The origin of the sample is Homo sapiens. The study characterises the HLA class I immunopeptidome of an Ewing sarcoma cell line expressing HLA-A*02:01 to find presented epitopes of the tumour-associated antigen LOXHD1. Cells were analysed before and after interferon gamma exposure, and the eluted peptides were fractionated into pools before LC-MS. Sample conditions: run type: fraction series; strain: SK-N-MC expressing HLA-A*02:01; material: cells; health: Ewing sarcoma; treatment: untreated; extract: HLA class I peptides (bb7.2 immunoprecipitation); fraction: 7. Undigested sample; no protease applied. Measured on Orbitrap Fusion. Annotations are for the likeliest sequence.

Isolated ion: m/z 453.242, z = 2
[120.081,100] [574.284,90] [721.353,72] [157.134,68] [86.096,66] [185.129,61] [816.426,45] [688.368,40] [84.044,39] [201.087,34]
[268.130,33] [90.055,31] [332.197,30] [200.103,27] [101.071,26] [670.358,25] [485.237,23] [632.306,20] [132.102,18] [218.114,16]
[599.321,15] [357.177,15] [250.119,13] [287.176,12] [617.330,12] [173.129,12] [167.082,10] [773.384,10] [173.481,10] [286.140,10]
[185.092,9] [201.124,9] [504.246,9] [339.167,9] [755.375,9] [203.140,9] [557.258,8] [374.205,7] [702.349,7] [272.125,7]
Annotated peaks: immonium Q-NH3 84.044; immonium L/I 86.096; y1 90.055; immonium Q 101.071; immonium F 120.081; a2 157.134; internal PS-H2O 167.082; internal PS 185.092; b2 185.129; y2-H2O 200.103; y2-NH3 201.087; y2 218.114; internal PST-H2O 268.130; y3-NH3 272.125; internal PST 286.140; b3 332.197; internal PSTA 357.177; internal PSTAQ 485.237; y6-NH3 557.258; y6 574.284; b6-H2O 599.321; b6 617.330; b7-H2O 670.358; b7 688.368; y7 721.353; b8 816.426
Proposed sequence: ALFPSTAQA (99%)
Mods: none
Cleavages seen: 5 of 8
Neutral mass: 904.469 Da
Order not shown by the fragments: A1-L2, P4-T6